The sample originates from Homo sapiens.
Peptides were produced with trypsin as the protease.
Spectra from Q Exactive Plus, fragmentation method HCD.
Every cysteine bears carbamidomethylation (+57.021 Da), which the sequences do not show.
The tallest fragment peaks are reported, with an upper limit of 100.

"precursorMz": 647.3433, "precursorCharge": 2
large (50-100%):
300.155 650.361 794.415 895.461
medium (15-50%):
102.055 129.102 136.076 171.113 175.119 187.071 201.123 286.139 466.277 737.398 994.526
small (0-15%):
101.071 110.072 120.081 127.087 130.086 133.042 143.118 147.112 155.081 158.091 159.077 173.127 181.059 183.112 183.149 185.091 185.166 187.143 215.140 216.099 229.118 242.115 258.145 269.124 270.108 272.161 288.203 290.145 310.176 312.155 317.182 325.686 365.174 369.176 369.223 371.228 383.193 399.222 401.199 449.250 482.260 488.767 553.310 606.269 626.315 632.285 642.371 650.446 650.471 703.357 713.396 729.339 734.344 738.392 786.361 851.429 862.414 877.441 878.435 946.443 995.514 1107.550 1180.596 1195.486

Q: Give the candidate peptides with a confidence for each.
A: LGEVTGSPSPPPR [99%]

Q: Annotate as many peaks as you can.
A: 175.119 -> y1 | 369.223 -> y3 | 466.277 -> y4 | 553.310 -> y5 | 650.361 -> y6 | 325.686 -> y6++ | 737.398 -> y7 | 794.415 -> y8 | 895.461 -> y9 | 994.526 -> y10 | 1180.596 -> y12 | 171.113 -> b2 | 300.155 -> b3 | 399.222 -> b4 | 158.091 -> y1-NH3 | 449.250 -> y4-NH3 | 877.441 -> y9-H2O | 878.435 -> y9-NH3 | 488.767 -> y10-H2O++ | 482.260 -> b5-H2O | 626.315 -> b7-H2O | 143.118 -> a2 | 272.161 -> a3 | 371.228 -> a4 | 159.077 -> internal TG | 173.127 -> internal VT-CO | 183.112 -> internal VT-H2O | 185.091 -> internal SP | 187.071 -> internal GE | 201.123 -> internal VT | 229.118 -> internal EV | 242.115 -> internal GSP | 258.145 -> internal VTG | 286.139 -> internal GEV | 369.176 -> internal SPSP | 102.055 -> immonium E

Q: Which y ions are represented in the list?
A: y1, y3, y4, y5, y6, y7, y8, y9, y10 and y12.

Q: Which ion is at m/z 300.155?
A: It is b3 at m/z 300.155: the first 3 residues (LGE), charge 1+.